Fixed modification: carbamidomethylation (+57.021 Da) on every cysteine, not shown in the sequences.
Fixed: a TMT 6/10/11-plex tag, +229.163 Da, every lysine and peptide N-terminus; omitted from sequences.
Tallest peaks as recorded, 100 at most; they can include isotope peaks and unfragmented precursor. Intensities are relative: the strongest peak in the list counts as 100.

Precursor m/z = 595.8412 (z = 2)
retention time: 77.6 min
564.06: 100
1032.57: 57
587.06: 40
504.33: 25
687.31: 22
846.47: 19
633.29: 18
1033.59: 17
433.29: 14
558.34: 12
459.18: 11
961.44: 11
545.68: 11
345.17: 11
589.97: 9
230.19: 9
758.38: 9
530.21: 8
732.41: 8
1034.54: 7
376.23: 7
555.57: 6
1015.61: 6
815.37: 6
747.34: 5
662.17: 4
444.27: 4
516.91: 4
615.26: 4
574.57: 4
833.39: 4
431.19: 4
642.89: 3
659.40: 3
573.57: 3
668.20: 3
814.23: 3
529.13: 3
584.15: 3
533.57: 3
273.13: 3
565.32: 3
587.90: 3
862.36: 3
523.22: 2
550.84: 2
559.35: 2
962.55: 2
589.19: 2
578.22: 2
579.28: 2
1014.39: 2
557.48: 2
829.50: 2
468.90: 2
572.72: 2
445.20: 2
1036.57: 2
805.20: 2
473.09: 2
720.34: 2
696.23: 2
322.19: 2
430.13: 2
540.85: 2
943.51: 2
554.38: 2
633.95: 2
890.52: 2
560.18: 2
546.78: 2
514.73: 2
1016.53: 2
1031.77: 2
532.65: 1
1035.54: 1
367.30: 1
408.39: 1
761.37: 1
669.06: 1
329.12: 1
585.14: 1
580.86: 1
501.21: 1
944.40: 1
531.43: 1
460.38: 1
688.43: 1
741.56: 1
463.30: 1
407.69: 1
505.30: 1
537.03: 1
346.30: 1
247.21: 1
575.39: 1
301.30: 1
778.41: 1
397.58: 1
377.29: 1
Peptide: VDNEAGK
Certainty: 98%
Next best: nothing close
Molecular formula: C45[13C]8H89N11[15N]2O17
Precursor error: -2.5 ppm
Matched intensity: 30%
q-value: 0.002
Protein: Alanine--tRNA ligase, cytoplasmic (Aars1, P50475)
Species: Rattus norvegicus
Neutral mass: 1189.668 Da
Peptide ends: one end was not made by the enzyme
Peaks accounted for: prec-18^2 at 587.06, y(3) at 504.33, b(4) at 687.31, y(4) at 633.29, y(2) at 433.29, b(3) at 558.34, b(5) at 758.38, a(3) at 530.21, y(1) at 376.23, b(6) at 815.37, y(5) at 747.34, b(2) at 444.27, y(4)-18 at 615.26, y(6) at 862.36, b(3)+i at 559.35, b(4)+i at 688.43, y(3)+i at 505.30, y(1)+i at 377.29

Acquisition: Organism(s): Rattus norvegicus. Rats were fed a choline-deficient L-amino acid-defined (CDAA) diet with cholesterol to induce NASH or a choline-supplemented (CSAA) control diet, and liver and plasma were profiled by TMT proteomics at 12 weeks to find fibrosis-predictive plasma biomarkers. Healthy and diseased animals were distributed equally across TMT plexes, and the results were integrated with liver RNA-Seq and histology. Proteolysis: trypsin. Instrument used: Orbitrap Fusion Lumos. Fragmentation used: CID. Low-resolution MS/MS; allow 0.5 m/z on fragment masses.